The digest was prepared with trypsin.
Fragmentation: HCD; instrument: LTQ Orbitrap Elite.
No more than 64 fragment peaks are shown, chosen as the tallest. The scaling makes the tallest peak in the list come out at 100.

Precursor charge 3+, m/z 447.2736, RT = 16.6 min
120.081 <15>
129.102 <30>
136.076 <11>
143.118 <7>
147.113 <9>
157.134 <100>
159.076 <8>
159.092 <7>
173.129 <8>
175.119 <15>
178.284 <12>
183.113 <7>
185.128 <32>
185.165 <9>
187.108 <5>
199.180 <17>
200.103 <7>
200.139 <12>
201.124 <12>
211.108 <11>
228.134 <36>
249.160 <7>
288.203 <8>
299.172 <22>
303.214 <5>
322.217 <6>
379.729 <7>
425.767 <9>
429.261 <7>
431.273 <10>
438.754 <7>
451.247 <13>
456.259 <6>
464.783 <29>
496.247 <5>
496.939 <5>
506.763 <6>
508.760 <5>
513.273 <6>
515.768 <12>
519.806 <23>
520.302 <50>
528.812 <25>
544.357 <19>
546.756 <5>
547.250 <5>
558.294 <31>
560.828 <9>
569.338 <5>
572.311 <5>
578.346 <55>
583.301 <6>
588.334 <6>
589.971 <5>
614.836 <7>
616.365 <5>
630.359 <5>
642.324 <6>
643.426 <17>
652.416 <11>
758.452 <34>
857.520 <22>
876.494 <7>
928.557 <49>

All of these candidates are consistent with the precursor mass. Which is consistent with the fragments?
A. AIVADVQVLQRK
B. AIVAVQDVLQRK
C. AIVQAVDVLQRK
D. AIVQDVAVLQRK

Option C: AIVQAVDVLQRK.

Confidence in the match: near certain, 99%
Explained peaks:
y1-H2O: 129.102
y1: 147.113
a2: 157.134
b2: 185.128
internal QA: 200.103
internal VQ-CO: 200.139
internal VQ: 228.134
internal VQA: 299.172
y2: 303.214
y5^2+: 322.217
y6^2+: 379.729
y7^2+: 429.261
y3: 431.273
y8^2+: 464.783
y9-H2O^2+: 519.806
y9-NH3^2+: 520.302
y9^2+: 528.812
y4: 544.357
y10-H2O^2+: 569.338
y10^2+: 578.346
y5: 643.426
y6: 758.452
y7: 857.520
y8: 928.557